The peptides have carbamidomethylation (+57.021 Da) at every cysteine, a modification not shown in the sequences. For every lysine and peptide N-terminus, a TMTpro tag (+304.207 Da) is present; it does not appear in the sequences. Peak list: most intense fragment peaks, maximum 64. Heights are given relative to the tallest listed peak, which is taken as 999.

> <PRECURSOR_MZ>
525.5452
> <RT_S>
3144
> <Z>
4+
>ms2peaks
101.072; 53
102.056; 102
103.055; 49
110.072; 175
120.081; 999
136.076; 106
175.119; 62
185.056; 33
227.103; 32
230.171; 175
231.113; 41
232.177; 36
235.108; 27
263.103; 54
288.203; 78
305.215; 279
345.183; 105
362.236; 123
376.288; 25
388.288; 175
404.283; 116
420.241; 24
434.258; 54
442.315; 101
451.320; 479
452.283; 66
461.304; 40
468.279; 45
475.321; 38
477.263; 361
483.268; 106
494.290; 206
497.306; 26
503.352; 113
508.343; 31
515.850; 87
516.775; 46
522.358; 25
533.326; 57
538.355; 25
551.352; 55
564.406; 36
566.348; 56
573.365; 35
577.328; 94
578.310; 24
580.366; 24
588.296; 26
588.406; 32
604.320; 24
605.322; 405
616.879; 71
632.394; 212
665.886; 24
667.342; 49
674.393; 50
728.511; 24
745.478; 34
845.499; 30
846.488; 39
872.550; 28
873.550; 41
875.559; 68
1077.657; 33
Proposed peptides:
  GDQFDSDFKK | near certain, 99%
Calculated monoisotopic mass: 2098.1517 Da; Precursor error: +0.0 ppm; Explained intensity: 52%; Cleavages seen: 9 of 9
Assigned peaks:
* 101.072 = immonium Q
* 120.081 = immonium F
* 235.108 = internal FD-CO
* 263.103 = internal FD
* 305.215 = intact tag
* 362.236 = b1
* 442.315 = y2++
* 451.320 = y1
* 477.263 = b2
* 515.850 = y3++
* 573.365 = y4++
* 577.328 = a3
* 588.296 = b3-NH3
* 605.322 = b3
* 616.879 = y5++
* 674.393 = y6++

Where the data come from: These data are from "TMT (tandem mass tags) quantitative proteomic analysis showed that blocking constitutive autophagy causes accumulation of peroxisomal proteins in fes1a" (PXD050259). The sample was obtained from Arabidopsis thaliana. Conditions of this sample: material: seedlings; medium: MS solid medium. Proteins were proteolysed with trypsin. Measured on Q Exactive HF (HCD).